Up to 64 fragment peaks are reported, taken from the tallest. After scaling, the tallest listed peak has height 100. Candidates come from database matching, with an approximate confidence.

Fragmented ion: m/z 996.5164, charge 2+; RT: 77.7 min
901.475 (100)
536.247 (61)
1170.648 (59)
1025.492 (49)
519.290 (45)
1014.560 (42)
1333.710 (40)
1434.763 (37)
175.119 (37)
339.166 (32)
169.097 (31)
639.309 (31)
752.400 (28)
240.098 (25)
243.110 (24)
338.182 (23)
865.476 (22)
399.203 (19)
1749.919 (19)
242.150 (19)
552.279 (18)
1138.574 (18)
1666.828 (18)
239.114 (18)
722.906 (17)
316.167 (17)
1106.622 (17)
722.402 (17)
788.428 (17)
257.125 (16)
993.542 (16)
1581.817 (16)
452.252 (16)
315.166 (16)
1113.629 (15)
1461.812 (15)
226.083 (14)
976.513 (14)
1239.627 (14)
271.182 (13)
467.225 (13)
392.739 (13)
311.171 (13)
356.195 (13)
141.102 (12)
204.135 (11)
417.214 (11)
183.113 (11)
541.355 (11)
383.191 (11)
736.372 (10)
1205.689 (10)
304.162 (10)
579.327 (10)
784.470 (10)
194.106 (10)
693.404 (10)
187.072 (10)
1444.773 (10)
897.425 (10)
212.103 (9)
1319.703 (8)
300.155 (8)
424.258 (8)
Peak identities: 175.119: y1+ +R | 519.290: y5+ | 901.475: y9+ | 1014.560: y10+ +I | 1113.629: y11+ +V | 1170.648: y12+ +G | 1333.710: y13+ +Y | 1434.763: y14+ +T | 1581.817: y15+ +F | 1749.919: y17+ +PA | 243.110: b2+ +NQ | 226.083: b2-NH3+ | 316.167: PAF internal | 383.191: PAVD internal | 417.214: PAFT internal
Sequences that fit:
1. NQPAFTYGVIPAVDTTAAR, near certain
Modifications: none
Formula: C89H138N24O28
Calculated monoisotopic mass: 1991.0112 Da
Bond coverage: 10 of 18
Measured neutral mass: 1991.018 Da

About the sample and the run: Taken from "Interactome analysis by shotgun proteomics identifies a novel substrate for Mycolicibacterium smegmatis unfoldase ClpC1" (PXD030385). The sample originates from Mycolicibacterium smegmatis MC2 155. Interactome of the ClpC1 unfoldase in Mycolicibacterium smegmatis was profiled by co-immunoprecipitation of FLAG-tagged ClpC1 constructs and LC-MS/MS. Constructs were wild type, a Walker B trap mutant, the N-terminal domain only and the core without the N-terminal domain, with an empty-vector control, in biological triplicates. Recorded for this sample: strain: MC2155; treatment: anti-FLAG co-immunoprecipitation. Protease used: trypsin. Source instrument: Q Exactive.